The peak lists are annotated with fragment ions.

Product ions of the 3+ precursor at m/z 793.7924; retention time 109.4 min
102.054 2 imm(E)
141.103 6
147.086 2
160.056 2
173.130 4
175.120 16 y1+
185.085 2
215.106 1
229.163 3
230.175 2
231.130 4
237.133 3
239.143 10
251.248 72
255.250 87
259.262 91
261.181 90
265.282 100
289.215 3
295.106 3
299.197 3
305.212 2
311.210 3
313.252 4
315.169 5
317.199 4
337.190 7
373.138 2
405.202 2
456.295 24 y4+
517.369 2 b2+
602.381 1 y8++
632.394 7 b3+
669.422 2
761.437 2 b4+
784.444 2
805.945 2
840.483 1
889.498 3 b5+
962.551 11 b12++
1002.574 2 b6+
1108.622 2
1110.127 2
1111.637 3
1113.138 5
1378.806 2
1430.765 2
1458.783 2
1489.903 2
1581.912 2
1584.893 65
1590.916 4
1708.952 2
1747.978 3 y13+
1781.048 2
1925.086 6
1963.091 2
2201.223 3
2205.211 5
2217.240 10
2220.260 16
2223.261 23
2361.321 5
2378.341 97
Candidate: [TMTpro]-LVDEQLSSTVK[TMTpro]DPAIR
Est. probability: 90%
Lower-ranked matches: none found
Modified residues: a TMTpro tag on the N-terminus and a TMTpro tag on K11
Molecular formula: C92[13C]14H181N23[15N]4O33

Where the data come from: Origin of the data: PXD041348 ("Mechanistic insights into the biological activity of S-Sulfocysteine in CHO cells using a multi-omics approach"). The origin of the sample is Cricetulus griseus. Sample details: run type: fraction series; strain: CHO-K1 GS; material: cells; extract: tryptic peptides, high pH reversed-phase fraction; fraction: fraction 3. The peptides come from proteins digested with trypsin. Acquisition was done on timsTOF Pro.